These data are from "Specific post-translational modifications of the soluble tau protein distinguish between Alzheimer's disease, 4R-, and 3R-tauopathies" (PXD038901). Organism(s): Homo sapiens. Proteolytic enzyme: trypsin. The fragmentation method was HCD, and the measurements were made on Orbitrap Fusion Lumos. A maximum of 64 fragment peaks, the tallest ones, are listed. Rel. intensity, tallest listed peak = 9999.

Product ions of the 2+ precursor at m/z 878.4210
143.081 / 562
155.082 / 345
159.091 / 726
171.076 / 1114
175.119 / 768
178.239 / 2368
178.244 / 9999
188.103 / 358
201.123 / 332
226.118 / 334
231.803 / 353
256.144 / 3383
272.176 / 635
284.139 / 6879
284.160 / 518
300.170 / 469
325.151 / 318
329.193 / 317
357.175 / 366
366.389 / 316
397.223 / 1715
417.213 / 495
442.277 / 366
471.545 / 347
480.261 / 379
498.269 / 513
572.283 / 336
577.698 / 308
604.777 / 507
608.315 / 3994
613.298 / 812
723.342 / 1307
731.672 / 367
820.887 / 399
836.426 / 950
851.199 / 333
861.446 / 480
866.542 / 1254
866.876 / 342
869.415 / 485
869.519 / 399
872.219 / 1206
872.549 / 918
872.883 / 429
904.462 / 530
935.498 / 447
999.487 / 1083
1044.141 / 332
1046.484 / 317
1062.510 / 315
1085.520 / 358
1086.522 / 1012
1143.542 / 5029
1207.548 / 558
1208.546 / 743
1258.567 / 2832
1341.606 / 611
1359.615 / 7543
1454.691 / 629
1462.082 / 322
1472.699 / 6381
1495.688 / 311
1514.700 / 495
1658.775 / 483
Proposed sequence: PWLTDGSYLDGTGFAR [0.99]
Chemical formula: C80H114N20O25 | Monoisotopic mass: 1754.8264 Da | Error: +0.6 ppm | Share of listed intensity explained: 62% | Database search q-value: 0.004 | Precursor neutral mass: 1754.827 Da | Termini: one end was not made by the enzyme
Peak identities:
imm(W) 159.091
y(1) 175.119
a(2) 256.144
int(WL-CO) 272.176
b(2) 284.139
int(WL) 300.170
b(3) 397.223
b(4)-H2O 480.261
b(4) 498.269
y(6) 608.315
b(5) 613.298
y(7) 723.342
y(15)-H2O^2+ 820.887
y(8) 836.426
p-H2O^2+ 869.415
y(9) 999.487
y(10) 1086.522
y(11) 1143.542
y(12) 1258.567
y(13)-H2O 1341.606
y(13) 1359.615
y(14)-H2O 1454.691
y(14) 1472.699
y(15) 1658.775